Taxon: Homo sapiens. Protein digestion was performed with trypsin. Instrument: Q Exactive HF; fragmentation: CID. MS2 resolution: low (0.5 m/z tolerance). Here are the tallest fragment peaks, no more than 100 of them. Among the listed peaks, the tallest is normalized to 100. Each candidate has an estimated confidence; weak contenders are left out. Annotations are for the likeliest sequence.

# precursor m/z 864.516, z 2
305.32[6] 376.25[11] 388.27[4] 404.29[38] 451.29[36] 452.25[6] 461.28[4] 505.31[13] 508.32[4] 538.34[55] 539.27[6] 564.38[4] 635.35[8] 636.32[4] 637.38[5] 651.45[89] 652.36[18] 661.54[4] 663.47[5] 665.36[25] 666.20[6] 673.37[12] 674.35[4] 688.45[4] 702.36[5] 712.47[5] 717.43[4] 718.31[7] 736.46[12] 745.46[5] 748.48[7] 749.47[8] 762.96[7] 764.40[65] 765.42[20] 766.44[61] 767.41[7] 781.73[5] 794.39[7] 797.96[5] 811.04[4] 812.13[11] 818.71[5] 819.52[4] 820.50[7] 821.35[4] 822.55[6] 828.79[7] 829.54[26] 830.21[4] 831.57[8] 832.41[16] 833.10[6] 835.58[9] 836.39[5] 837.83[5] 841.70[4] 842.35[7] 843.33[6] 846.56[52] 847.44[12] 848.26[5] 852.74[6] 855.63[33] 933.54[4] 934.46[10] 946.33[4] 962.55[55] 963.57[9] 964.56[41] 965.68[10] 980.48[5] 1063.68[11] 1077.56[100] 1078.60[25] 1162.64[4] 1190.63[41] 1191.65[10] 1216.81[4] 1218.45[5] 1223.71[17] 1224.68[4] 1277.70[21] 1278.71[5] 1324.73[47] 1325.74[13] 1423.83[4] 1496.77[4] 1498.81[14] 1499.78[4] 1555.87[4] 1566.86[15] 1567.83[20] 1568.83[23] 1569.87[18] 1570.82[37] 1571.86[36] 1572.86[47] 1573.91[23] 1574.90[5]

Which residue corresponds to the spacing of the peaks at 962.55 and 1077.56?
The residue matching the gap of 115.01 is aspartate (D), residue mass 115.03.

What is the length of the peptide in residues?
The peptide is 10 residues long.

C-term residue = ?
K, that is, lysine.

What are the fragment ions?
a1 = 376.25; b1 = 404.29; y1 = 451.29; y1+i = 452.25; b2 = 505.31; y2 = 538.34; y2+i = 539.27; a3 = 637.38; y3 = 651.45; y3+i = 652.36; b3 = 665.36; b3+i = 666.20; a4 = 736.46; y4-H2O = 748.48; y4-NH3 = 749.47; b4 = 764.40; b4+i = 765.42; y4 = 766.44; y4+i = 767.41; prec-H2O^2 = 855.63; b6 = 962.55; b6+i = 963.57; y6 = 964.56; y6+i = 965.68; y7 = 1063.68; b7 = 1077.56; b7+i = 1078.60; a8 = 1162.64; b8 = 1190.63; b8+i = 1191.65; y8 = 1223.71; y8+i = 1224.68; b9 = 1277.70; b9+i = 1278.71; y9 = 1324.73; y9+i = 1325.74

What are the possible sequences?
(tmtpro)-VTC(cam)VVVDISK(tmtpro)
Reliability: almost certain